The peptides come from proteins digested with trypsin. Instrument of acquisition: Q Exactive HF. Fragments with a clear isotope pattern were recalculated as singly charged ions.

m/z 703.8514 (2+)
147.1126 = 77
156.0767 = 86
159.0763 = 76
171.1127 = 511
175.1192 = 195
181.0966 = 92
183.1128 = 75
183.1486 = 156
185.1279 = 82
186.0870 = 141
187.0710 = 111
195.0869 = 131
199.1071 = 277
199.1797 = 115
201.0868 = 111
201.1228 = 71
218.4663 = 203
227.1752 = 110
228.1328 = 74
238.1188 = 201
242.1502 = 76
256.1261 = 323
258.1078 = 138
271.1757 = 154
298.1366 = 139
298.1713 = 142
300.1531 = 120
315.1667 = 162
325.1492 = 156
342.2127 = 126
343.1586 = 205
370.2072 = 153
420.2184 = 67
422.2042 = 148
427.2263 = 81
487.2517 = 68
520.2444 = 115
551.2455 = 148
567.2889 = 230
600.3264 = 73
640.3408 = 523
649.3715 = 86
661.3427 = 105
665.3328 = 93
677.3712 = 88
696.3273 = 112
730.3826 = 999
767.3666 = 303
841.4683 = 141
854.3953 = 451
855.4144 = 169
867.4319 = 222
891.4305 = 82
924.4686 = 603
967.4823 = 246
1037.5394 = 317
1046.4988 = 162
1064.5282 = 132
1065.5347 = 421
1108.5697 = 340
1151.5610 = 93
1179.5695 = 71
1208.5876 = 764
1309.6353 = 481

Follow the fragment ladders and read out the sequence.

At charge 2+, a precursor m/z of 703.8514 gives a neutral mass of 1405.688 Da.

y fragments, read from the C-terminus, starting with one water and one proton (19.018):
y1 175.1192: +156.1014 = R
y? 420.2184: +245.0992 = a gap that may be M + N (this step gives no order)
y? 567.2889: +147.0705 = F
y? 696.3273: +129.0384 = E
y? 767.3666: +71.0393 = A
y? 854.3953: +87.0287 = S
y? 967.4823: +113.0870 = L/I
y? 1064.5282: +97.0459 = P
y? 1151.5610: +87.0328 = S
y? 1208.5876: +57.0266 = G
y? 1309.6353: +101.0477 = T
Step from the last y ion to MH+: 97.06 = P

b ladder, read from the N-terminal end, beginning with a proton (1.007):
b2 199.1071: +198.0998 = a gap that may be P + T (this step gives no order)
b3 256.1261: +57.0190 = G
b4 343.1586: +87.0325 = S

The steps fix PTGSPLSAEF<gap 245.0992>R, where a mass stands for residues that they leave open. Mass does not tell L from I, so L stands for either.

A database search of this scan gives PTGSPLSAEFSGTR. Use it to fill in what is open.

- SGT: calculated 245.101, observed 245.0992
The whole peptide comes to 1405.684 Da, against 1405.688 measured.

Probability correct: 99%
Peak identities:
TG internal 159.0763
a2 171.1127
y1 175.1192
b2-H2O 181.0966
LS-H2O internal 183.1128
b2 199.1071
AE internal 201.0868
LS internal 201.1228
a3 228.1328
b3-H2O 238.1188
b3 256.1261
a4 315.1667
b4-H2O 325.1492
b4 343.1586
y4 420.2184
b5-H2O 422.2042
y5 567.2889
y6 696.3273
y7 767.3666
y8 854.3953
y9 967.4823
y10 1064.5282
y11 1151.5610
y12 1208.5876
y13 1309.6353